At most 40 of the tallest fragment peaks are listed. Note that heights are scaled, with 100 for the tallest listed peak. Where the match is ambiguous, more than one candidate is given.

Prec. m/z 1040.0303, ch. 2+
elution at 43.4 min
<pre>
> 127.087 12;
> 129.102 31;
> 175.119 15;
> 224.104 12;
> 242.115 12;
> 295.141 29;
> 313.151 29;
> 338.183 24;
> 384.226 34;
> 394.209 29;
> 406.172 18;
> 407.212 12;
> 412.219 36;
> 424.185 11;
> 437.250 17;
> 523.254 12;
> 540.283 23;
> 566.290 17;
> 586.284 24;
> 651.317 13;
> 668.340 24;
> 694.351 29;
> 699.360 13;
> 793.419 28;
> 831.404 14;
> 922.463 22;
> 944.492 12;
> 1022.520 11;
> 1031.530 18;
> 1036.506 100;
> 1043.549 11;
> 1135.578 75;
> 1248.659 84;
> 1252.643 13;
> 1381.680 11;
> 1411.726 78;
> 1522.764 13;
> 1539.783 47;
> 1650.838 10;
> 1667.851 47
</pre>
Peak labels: a(2) (127.087), y(1) (175.119), b(3)-H2O (224.104), b(3) (242.115), b(4)-H2O (295.141), b(4) (313.151), y(2) (338.183), a(5) (384.226), b(5)-H2O (394.209), b(5) (412.219), y(3) (437.250), b(6)-NH3 (523.254), b(6) (540.283), y(4) (566.290), b(7)-NH3 (651.317), b(7) (668.340), y(5) (694.351), y(6) (793.419), b(8) (831.404), y(7) (922.463), b(9) (944.492), p-NH3++ (1031.530), y(8) (1036.506), b(10) (1043.549), y(9) (1135.578), y(10) (1248.659), y(11) (1411.726), y(12)-NH3 (1522.764), y(12) (1539.783), y(13)-NH3 (1650.838), y(13) (1667.851)
Suggested sequence: GPSAVQQYLVNEVQEVYR [99%]
Elemental formula: C92H143N25O30
Precursor mass error: +1.3 ppm
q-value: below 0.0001
Source protein: DNA-directed RNA polymerase subunit beta' (rpoC, F0RA29)
Position in protein: 1227-1244

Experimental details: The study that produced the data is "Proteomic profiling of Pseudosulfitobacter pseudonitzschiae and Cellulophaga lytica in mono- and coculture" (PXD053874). The study's record names Cellulophaga lytica and Pseudosulfitobacter pseudonitzschiae. The proteins were cleaved with trypsin. Instrument: Orbitrap Exploris 480 (fragmentation by HCD).